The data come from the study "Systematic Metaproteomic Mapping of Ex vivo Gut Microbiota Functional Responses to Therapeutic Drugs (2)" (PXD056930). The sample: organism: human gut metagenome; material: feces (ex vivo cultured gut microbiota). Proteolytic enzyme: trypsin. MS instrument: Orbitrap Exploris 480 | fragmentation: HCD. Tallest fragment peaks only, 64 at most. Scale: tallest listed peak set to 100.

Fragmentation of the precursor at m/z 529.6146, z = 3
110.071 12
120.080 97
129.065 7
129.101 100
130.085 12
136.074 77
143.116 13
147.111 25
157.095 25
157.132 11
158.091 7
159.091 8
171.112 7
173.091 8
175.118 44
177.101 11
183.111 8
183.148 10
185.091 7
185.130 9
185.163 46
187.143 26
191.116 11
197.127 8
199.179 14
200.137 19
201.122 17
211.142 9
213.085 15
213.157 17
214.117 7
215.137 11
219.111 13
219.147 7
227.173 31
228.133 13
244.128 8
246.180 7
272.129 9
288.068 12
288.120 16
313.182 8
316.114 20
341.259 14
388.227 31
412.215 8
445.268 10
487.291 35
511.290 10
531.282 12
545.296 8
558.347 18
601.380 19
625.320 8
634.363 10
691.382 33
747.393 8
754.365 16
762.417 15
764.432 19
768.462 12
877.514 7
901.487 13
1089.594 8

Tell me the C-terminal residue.
Residue: arginine (R).

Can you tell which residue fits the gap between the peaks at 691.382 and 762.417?
Difference 71.035, in line with alanine (A) (residue mass 71.037).

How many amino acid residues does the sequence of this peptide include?
Length: 15 residues.

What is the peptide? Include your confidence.
* SPVQVNEAAGFVVNR (secure, 99%)

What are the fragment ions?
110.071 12 ?
120.080 97 imm F
129.065 7 ?
129.101 100 ?
130.085 12 ?
136.074 77 ?
143.116 13 ?
147.111 25 ?
157.095 25 a2
157.132 11 ?
158.091 7 y1-NH3
159.091 8 ?
171.112 7 ?
173.091 8 ?
175.118 44 y1
177.101 11 ?
183.111 8 ?
183.148 10 ?
185.091 7 b2
185.130 9 ?
185.163 46 ?
187.143 26 ?
191.116 11 ?
197.127 8 ?
199.179 14 ?
200.137 19 ?
201.122 17 ?
211.142 9 ?
213.085 15 ?
213.157 17 ?
214.117 7 ?
215.137 11 ?
219.111 13 ?
219.147 7 ?
227.173 31 ?
228.133 13 ?
244.128 8 ?
246.180 7 ?
272.129 9 y2-NH3
288.068 12 ?
288.120 16 ?
313.182 8 internal VVN
316.114 20 ?
341.259 14 ?
388.227 31 y3
412.215 8 b4
445.268 10 ?
487.291 35 y4
511.290 10 ?
531.282 12 ?
545.296 8 ?
558.347 18 ?
601.380 19 ?
625.320 8 b6
634.363 10 y5
691.382 33 y6
747.393 8 ?
754.365 16 b7
762.417 15 y7
764.432 19 ?
768.462 12 ?
877.514 7 ?
901.487 13 ?
1089.594 8 ?

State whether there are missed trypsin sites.
It has none.

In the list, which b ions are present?
b2, b4, b6 and b7.

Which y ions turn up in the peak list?
y1, y3, y4, y5, y6 and y7.

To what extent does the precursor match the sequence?
Calculated m/z 529.6144 implies an error of +0.5 ppm.